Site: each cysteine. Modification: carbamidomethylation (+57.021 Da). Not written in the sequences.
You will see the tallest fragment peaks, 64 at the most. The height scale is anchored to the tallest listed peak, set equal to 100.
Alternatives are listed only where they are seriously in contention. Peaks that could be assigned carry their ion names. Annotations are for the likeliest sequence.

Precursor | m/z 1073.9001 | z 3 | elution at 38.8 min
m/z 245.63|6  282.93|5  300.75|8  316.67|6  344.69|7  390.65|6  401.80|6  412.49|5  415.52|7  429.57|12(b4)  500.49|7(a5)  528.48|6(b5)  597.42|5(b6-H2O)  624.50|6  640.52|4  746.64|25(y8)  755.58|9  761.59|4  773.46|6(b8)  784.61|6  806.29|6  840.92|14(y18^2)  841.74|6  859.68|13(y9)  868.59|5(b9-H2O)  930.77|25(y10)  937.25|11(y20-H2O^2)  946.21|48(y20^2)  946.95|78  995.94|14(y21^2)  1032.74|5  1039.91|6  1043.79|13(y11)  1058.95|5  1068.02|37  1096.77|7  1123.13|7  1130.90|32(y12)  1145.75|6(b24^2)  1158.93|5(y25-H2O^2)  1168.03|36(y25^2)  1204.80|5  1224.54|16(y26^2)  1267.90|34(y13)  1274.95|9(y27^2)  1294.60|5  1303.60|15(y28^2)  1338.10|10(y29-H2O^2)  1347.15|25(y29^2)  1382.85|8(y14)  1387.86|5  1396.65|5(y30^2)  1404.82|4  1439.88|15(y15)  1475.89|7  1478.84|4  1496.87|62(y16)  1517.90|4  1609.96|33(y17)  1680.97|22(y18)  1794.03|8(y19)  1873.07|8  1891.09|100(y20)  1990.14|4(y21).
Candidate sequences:
* LADEVSGTLAEGSVPLALGGDHSIAIGSLVGSAR: high, 99%
Chemical formula: C138H231N39O49; Precursor error: +0.1 ppm; Matched intensity: 69%; Bonds covered: 20 of 33; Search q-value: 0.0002; Order not fixed by the main ion series: L1-E4, A10-S13, G27-R34

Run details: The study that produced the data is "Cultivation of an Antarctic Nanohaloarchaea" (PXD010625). Recorded for this sample: run type: fraction series; organism: Candidatus Nanohaloarchaeum antarcticus with Halorubrum lacusprofundi (enrichment co-culture); material: cells (whole cell protein extract); extract: SDS-PAGE gel slice, in-gel trypsin digest; fraction: gel slice below 52 kDa. The digest was prepared with trypsin. The instrument used was Orbitrap Fusion Lumos. Fragment m/z values are accurate only to about 0.5.